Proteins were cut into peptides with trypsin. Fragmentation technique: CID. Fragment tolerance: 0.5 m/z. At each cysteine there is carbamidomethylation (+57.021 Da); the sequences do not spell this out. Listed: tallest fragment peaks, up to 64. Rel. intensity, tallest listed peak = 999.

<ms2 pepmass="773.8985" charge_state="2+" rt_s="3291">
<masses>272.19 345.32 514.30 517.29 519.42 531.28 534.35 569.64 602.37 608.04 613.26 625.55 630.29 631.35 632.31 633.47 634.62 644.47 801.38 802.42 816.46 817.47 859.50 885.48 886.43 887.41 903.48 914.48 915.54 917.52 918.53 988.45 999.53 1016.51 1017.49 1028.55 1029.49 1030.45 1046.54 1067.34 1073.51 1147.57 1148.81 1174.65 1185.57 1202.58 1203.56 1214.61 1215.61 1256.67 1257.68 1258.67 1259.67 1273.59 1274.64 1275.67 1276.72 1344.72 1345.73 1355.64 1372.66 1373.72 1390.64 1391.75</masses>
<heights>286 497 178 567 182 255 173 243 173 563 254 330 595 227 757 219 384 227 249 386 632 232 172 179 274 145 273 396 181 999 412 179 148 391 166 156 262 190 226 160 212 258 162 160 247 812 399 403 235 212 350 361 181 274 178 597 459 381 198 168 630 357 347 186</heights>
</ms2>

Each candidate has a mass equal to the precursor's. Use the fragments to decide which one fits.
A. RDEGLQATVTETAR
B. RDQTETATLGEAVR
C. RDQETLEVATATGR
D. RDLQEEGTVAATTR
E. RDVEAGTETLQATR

B.

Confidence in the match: high
Annotated peaks:
272.19: b2
345.32: y3
514.30: y5-NH3
531.28: y5
613.26: b5-NH3
630.29: b5
631.35: b5 isotope
644.47: y6
802.42: b7
816.46: y8
817.47: y8 isotope
885.48: b8-H2O
886.43: b8-NH3
887.41: b8-NH3 isotope
903.48: b8
917.52: y9
918.53: y9 isotope
999.53: b9-NH3
1016.51: b9
1017.49: b9 isotope
1028.55: y10-H2O
1029.49: y10-NH3
1030.45: y10-NH3 isotope
1046.54: y10
1073.51: b10
1147.57: y11
1185.57: b11-NH3
1202.58: b11
1203.56: b11 isotope
1256.67: b12-NH3
1273.59: b12
1274.64: b12 isotope
1275.67: y12
1276.72: y12 isotope
1355.64: b13-NH3
1372.66: b13
1373.72: b13 isotope
1390.64: y13
1391.75: y13 isotope